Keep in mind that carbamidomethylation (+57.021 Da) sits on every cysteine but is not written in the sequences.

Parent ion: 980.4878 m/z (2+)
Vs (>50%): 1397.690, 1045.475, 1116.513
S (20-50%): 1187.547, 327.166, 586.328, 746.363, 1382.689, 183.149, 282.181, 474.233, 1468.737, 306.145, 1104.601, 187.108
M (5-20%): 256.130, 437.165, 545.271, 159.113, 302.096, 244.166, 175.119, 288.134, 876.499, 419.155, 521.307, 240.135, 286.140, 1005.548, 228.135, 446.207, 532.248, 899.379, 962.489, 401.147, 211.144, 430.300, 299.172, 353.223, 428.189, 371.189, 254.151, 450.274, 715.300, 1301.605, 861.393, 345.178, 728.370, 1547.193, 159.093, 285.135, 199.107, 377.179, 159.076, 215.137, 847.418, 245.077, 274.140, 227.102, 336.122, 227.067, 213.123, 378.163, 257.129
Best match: SVSAFAPIAAPSDCPWGVK - almost certain
PTMs: only the fixed ones | Mass error: +2.6 ppm | Backbone bonds with an ion: 11 of 18 | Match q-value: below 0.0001
Peak assignments: internal SA 159.076, Imm-W 159.093, a2 159.113, internal PI-CO 183.149, b2 187.108, internal PI 211.144, internal AAP 240.135, b3-H2O 256.130, b3 274.140, internal API 282.181, internal SAF-H2O 288.134, internal SAF 306.145, b4-H2O 327.166, b4 345.178, internal SAFA 377.179, internal PIAAP 450.274, b5-H2O 474.233, b6-H2O 545.271, y5 586.328, y6 746.363, y7 861.393, y9 1045.475, y10 1116.513, y11 1187.547, y13 1397.690, y14 1468.737

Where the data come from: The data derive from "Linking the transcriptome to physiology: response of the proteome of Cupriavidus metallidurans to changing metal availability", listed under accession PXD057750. The sample analysed here came from Cupriavidus metallidurans CH34. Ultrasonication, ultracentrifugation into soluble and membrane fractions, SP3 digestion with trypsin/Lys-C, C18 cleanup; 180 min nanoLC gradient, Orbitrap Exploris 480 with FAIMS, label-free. Experimental condition: medium: Tris-buffered mineral salt medium with sodium gluconate. The sample was digested using trypsin. The instrument was Orbitrap Exploris 480, and the fragmentation method was HCD.